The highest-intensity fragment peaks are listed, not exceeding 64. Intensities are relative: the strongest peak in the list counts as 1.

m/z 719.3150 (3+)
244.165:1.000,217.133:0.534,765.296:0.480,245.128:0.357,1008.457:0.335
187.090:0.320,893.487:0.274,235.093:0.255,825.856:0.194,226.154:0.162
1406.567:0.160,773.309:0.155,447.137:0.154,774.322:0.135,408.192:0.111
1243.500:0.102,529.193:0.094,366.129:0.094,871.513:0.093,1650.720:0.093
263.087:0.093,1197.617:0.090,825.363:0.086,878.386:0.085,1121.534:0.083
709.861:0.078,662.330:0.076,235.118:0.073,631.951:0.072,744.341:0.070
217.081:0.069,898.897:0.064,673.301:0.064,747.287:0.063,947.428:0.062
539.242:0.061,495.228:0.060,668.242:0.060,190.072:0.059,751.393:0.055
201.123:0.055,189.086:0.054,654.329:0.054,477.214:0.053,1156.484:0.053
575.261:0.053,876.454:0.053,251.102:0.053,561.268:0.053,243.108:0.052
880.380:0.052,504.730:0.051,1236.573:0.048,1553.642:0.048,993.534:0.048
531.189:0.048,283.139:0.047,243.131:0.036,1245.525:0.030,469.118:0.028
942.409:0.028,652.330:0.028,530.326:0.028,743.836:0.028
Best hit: MMPFYSYDIPHTC[Carbamidomethyl]GPDPK - 99%
Error: +0.9 ppm; Intensity explained: 39%; Bonds covered: 10 of 17; Protein match: Alpha-mannosidase 2 (MAN2A1, Q16706); Location: 348-365; Residues whose order the peaks leave open: S6-Y7, H11-T12, C13-D16, P17-K18
Explained peaks:
mz,ion
226.154,y2-H2O+
235.093,a2+
244.165,y2+
263.087,b2+
366.129,int(SYD)
408.192,int(PFY)
504.730,y9++
529.193,int(YSYD)
561.268,y10++
631.951,y16+++
673.301,y6+
743.836,y13++
773.309,int(PFYSYD)
825.363,y14++
898.897,y15++
947.428,y16++
1008.457,y9+
1121.534,y10+
1236.573,y11+
1245.525,b10+

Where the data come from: Sample: Homo sapiens. Conditions of this sample: material: peripheral blood mononuclear cell nuclear extract; treatment: none (nuclear proteome); extract: nuclear extract, FASP digest; method: label-free, SAX fractionation; fraction: SAX pH 6. Precursor fragmentation: HCD.